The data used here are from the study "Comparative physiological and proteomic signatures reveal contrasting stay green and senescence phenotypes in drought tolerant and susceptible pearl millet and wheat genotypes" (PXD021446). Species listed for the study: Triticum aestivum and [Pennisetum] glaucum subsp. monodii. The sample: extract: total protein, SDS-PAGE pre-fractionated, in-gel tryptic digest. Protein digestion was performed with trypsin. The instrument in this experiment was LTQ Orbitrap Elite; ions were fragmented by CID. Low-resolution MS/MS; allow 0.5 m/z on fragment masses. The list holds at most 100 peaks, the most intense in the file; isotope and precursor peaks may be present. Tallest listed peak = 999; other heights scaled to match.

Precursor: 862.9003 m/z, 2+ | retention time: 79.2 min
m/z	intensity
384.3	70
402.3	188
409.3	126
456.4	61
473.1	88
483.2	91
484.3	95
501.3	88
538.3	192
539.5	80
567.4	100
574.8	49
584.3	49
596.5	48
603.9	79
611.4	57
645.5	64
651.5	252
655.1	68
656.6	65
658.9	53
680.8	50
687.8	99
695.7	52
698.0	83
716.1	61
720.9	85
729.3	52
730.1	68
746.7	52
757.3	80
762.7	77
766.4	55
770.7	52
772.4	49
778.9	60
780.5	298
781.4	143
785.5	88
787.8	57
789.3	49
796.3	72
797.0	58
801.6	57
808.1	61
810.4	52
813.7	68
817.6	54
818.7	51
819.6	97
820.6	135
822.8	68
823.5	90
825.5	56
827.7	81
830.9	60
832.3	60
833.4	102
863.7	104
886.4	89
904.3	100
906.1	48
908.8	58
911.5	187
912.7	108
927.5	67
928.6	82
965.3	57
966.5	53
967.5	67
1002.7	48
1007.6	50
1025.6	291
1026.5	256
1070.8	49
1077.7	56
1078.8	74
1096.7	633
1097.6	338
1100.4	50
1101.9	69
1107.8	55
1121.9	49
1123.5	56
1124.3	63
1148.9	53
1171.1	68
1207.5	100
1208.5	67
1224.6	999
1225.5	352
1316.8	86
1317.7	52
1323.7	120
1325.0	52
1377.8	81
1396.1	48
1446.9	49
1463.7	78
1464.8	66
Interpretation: SENAVQANMELEFSR
P(correct): 99%
Elemental formula: C71H113N21O27S | Calculated monoisotopic mass: 1723.7835 Da | Error: +1.4 ppm | Matched intensity: 52% | Cleavages seen: 12 of 14 | Residues whose order the peaks leave open: E2-N3, S14-R15
Peak annotations: 409.3 y3 +FSR, 538.3 y4 +E, 651.5 y5 +L, 780.5 y6 +E, 911.5 y7 +M, 1025.6 y8 +N, 1096.7 y9 +A, 1224.6 y10 +Q, 1323.7 y11 +V, 698.0 y12(2+) +A, 819.6 y14(2+) +EN, 402.3 b4, 501.3 b5 +V, 1316.8 b12, 1463.7 b13 +F, 1007.6 y8-H2O, 1207.5 y10-NH3, 384.3 b4-H2O, 483.2 b5-H2O, 484.3 b5-NH3, 611.4 b6-H2O, 927.5 b9-H2O, 539.5 y4 isotope, 781.4 y6 isotope, 1097.6 y9 isotope, 1208.5 y10-NH3 isotope, 1225.5 y10 isotope, 1317.7 b12 isotope, 1464.8 b13 isotope